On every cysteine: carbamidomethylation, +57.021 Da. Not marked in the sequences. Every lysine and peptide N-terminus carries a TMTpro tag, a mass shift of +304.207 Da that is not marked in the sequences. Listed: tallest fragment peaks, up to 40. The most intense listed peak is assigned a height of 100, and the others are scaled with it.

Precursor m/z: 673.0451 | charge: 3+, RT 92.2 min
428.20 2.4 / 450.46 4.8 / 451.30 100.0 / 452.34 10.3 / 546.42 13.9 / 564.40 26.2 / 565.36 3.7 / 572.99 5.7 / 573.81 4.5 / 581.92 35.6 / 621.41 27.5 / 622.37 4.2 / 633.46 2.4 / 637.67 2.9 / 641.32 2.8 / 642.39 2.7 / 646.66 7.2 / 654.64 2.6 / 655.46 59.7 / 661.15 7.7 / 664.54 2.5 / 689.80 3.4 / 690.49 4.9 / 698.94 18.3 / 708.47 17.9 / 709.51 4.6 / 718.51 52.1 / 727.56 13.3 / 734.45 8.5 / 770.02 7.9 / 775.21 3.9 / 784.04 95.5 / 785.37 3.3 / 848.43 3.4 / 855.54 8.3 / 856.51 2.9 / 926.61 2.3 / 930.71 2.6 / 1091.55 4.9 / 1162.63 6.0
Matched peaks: 451.30 = y1+ +K, 564.40 = y2+ +I, 708.47 = y4+ +SG, 855.54 = y5+ +F, 926.61 = y6+ +A, 734.45 = b4+, 848.43 = b5+ +N, 1091.55 = b7+ +NE, 1162.63 = b8+ +A, 581.92 = b8++, 655.46 = b9++ +F, 727.56 = b11++ +SG, 784.04 = b12++ +I, 633.46 = y9-H2O++, 572.99 = b8-H2O++, 718.51 = b11-H2O++, 546.42 = b7++ or y2-H2O+, 621.41 = y3+ or b3+, 698.94 = y10++ or b10++, 452.34 = y1+ isotope, 565.36 = y2+ isotope, 709.51 = y4+ isotope, 856.51 = y5+ isotope
Top hit: SQTINNEAFSGIK
Conf.: firm, 99%
Competing matches: none close
Formula: C76[13C]14H147N19[15N]4O28
Error: -0.1 ppm
Explained intensity: 88%
Source protein: Tudor domain-containing protein 3 (TDRD3, Q9H7E2)
Protein positions: 458-470
Protein's organism: Homo sapiens
Observed mass: 2016.113 Da

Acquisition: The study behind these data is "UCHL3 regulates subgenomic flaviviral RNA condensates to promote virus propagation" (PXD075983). The sample material stems from Homo sapiens. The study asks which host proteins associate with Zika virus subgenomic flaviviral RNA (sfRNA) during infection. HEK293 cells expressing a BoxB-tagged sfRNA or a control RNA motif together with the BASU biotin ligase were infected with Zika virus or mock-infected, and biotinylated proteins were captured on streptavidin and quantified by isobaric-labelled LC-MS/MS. Biotin-labelled proteins captured on streptavidin magnetic beads, eluted by boiling, digested, TMT labelled, peptides fractionated; LC-MS/MS on Q Exactive Orbitrap. Recorded for this sample: strain: HEK293; material: streptavidin pulldown of cell lysate; extract: biotinylated proteins (BASU proximity labelling, streptavidin enrichment); mixed conditions: ZIKV sfRNA-BoxB or control RNA motif, Zika virus or mock infection. Digestion protease: trypsin. Instrument: Q Exactive HF; fragmentation: CID. The fragment scans are low resolution (about ±0.5 m/z).